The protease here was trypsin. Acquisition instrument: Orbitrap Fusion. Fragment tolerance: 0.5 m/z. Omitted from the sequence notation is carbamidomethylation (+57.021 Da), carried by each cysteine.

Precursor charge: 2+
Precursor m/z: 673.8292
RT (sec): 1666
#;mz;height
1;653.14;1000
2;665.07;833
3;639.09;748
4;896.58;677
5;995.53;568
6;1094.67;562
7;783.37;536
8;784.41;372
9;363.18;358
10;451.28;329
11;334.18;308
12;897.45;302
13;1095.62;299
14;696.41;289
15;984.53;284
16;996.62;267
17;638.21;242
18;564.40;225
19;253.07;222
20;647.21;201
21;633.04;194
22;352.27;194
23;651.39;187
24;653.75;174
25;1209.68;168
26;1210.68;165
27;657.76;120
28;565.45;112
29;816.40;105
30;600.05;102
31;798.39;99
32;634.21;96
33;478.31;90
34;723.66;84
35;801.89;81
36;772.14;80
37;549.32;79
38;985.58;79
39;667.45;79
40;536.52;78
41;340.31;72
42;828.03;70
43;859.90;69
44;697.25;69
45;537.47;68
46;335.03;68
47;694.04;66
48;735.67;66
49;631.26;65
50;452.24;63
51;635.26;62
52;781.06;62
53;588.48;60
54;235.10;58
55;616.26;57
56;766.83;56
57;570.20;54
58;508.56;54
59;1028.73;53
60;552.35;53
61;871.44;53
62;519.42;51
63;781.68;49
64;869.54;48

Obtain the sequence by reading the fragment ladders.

The neutral mass calculated from the precursor m/z 673.8292 and charge 2+ is 1345.644 Da.

Take water plus a proton (19.018) as the start and read the y series from the C-terminus:
y ion 363.18: +344.16 = a gap, left open
y ion 478.31: +115.13 = D
y ion 549.32: +71.01 = A
y ion 696.41: +147.09 = F
y ion 783.37: +86.96 = S
y ion 896.58: +113.21 = L/I
y ion 995.53: +98.95 = V
y ion 1094.67: +99.14 = V
y ion 1209.68: +115.01 = D
MH+ minus the last y ion: 136.97 = H

The b series goes from the N-terminus, and its starting value is a proton (1.007):
b2 253.07: +252.06 = a gap that could be D + H
b3 352.27: +99.20 = V
b4 451.28: +99.01 = V
b5 564.40: +113.12 = L/I
b6 651.39: +86.99 = S
b7 798.39: +147.00 = F
b8 869.54: +71.15 = A
b9 984.53: +114.99 = D
The whole peptide (MH+ - H2O) lies 344.11 above the last b ion, matching a gap, left open

These singly charged ions give only part of the sequence: HDVVLSFAD<gap 344.16>. L is written for L/I.

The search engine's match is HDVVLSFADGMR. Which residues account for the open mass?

GMR weighs 344.163, for the gap of 344.16.
Its calculated mass is 1345.645 Da, and the precursor gives 1345.644.

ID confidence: 99%
Peaks accounted for:
* 665.07 = precursor-H2O 2+
* 896.58 = y8
* 995.53 = y9
* 1094.67 = y10
* 783.37 = y7
* 363.18 = y3
* 451.28 = b4
* 334.18 = b3-H2O
* 897.45 = y8 iso1
* 1095.62 = y10 iso1
* 696.41 = y6
* 984.53 = b9
* 996.62 = y9 iso1
* 564.40 = b5
* 253.07 = b2
* 352.27 = b3
* 651.39 = b6
* 1209.68 = y11
* 565.45 = b5 iso1
* 798.39 = b7
* 478.31 = y4
* 549.32 = y5
* 985.58 = b9 iso1
* 697.25 = y6 iso1
* 452.24 = b4 iso1
* 235.10 = b2-H2O
* 869.54 = b8